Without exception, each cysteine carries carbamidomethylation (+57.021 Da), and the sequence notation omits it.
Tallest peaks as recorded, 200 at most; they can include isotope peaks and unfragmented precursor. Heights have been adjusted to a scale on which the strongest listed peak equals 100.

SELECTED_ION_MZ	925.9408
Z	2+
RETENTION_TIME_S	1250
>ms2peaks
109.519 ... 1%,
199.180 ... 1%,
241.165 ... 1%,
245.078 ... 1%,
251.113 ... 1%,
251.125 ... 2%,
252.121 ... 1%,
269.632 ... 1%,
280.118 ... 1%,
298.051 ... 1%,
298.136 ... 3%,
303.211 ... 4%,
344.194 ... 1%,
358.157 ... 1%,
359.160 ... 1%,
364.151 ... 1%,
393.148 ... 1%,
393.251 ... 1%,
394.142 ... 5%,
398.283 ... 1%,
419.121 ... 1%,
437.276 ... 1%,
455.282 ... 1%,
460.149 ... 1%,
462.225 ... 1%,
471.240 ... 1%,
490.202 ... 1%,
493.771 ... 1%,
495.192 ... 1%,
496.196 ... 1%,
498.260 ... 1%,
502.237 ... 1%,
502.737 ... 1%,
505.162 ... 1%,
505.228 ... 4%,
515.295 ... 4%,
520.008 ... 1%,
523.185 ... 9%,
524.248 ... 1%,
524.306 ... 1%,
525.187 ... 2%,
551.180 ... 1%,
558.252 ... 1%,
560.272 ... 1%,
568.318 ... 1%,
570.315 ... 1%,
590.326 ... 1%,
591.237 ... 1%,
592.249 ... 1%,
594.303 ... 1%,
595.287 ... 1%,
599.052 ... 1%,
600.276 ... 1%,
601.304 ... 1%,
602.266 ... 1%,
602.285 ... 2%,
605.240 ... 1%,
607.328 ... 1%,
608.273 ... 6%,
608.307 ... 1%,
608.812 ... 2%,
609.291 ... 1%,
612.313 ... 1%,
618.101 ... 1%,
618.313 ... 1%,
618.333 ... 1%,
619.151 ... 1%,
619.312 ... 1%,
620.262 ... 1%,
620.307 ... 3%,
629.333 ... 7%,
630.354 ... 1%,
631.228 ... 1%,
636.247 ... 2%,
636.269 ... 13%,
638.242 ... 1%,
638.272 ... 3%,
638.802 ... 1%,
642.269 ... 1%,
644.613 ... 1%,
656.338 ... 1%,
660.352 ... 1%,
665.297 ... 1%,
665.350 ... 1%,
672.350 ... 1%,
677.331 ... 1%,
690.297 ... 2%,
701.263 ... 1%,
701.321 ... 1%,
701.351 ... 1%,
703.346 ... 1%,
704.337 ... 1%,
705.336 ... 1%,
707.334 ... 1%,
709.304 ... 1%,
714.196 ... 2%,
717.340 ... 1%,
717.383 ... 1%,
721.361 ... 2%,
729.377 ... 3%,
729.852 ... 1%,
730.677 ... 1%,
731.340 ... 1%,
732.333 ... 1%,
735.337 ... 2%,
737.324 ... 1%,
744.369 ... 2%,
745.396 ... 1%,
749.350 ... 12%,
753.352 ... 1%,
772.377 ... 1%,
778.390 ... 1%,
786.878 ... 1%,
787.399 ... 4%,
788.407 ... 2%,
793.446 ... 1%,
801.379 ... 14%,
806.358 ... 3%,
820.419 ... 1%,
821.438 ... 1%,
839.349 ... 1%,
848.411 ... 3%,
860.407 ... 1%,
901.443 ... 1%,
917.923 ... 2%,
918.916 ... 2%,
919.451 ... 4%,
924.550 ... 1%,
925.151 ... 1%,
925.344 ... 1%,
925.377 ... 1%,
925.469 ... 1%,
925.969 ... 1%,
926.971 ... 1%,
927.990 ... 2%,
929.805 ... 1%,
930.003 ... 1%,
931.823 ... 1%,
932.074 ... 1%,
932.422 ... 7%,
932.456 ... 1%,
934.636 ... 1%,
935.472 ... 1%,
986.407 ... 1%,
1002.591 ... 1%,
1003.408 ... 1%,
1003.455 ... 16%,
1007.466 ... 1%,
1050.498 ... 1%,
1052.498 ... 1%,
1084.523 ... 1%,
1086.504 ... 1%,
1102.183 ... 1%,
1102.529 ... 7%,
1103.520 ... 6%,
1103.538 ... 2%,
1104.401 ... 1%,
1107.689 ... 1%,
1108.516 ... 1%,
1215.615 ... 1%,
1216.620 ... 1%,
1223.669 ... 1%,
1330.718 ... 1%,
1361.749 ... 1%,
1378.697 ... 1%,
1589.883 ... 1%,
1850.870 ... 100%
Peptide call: MFDELIVAMGDNPDKR [99%]
Matched intensity: 69%; Cleavages seen: 13 of 15; Protein match: Phosphopantetheine adenylyltransferase (coaD, B2UMK0); Protein positions: 28-43; Neutral mass: 1849.867 Da
Identified fragments:
m/z 245.078: internal DE
m/z 251.125: a2
m/z 303.211: y2
m/z 394.142: b3
m/z 455.282: internal ELIV
m/z 471.240: internal DELI
m/z 495.192: a4
m/z 498.260: y4-NH3
m/z 502.237: y9++
m/z 505.228: internal FDEL
m/z 515.295: y4
m/z 523.185: b4
m/z 608.273: a5
m/z 608.307: y11++
m/z 612.313: y5-NH3
m/z 629.333: y5
m/z 636.269: b5
m/z 656.338: y12-NH3++
m/z 721.361: a6
m/z 729.377: y13++
m/z 731.340: b6-H2O
m/z 744.369: y6
m/z 749.350: b6
m/z 786.878: y14++
m/z 801.379: y7
m/z 820.419: a7
m/z 848.411: b7
m/z 860.407: y15++
m/z 901.443: b8-H2O
m/z 919.451: b8
m/z 932.422: y8
m/z 1003.455: y9
m/z 1050.498: b9
m/z 1084.523: y10-H2O
m/z 1102.529: y10
m/z 1103.538: y10 13C
m/z 1215.615: y11
m/z 1216.620: y11 13C
m/z 1850.870: precursor

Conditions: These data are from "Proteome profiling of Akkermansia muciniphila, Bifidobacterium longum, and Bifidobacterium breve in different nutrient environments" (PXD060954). The sample analysed here came from Akkermansia muciniphila ATCC BAA-835. Recorded for this sample: strain: ATCC BAA-835; treatment: monoculture; medium: BHI base medium; material: cell pellet; time: 24 h. The digest was prepared with trypsin. The instrument in this experiment was timsTOF Pro.